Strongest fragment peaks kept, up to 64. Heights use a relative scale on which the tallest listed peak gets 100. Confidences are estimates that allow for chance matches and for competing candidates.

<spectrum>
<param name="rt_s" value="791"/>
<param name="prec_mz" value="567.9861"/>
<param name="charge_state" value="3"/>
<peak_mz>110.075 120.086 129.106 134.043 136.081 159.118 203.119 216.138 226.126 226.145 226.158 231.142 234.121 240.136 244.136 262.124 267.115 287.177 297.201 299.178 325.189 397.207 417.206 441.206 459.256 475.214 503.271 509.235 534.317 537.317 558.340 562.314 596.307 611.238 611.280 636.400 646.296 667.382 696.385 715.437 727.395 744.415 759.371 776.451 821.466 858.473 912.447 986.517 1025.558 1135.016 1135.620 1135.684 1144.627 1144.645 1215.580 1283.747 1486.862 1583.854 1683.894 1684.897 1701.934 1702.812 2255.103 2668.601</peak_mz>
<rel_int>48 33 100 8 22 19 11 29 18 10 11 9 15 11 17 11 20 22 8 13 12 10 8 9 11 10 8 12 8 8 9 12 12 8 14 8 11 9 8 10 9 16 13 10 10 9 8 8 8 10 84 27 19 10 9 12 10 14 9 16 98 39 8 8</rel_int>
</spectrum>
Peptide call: SKAATVTGKLVHANFGT (probable)
PTMs: none; Molecular formula: C75H124N22O23; Precursor mass error: +9.1 ppm; Source protein: Transferrin receptor protein 1 (TFRC, P02786); Residues: 223-239; Residues whose order the peaks leave open: S1-K2, A4-T5, T7-G8, L10-V11, A13-T17
Ion assignments: {"1701.934": "prec", "110.075": "H immonium", "216.138": "b2", "287.177": "b3", "1144.627": "y11", "509.235": "y5", "562.314": "prec-NH3 3+", "646.296": "y6", "459.256": "b5", "1486.862": "y15", "558.340": "b6", "858.473": "y8", "1025.558": "y10-H2O", "986.517": "y9"}

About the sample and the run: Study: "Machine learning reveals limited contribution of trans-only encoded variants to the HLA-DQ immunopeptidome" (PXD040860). The specimen is from Homo sapiens. Sample conditions: run type: fraction series; strain: IHW09100; material: HLA-homozygous B lymphoblastoid cells; medium: RPMI with 15% fetal bovine serum and sodium pyruvate; extract: HLA-DQ-bound peptides (SPVL3 antibody affinity eluate); fraction: RP-HPLC fraction 19. No protease step here; the peptides were measured undigested. MS used: TripleTOF 5600.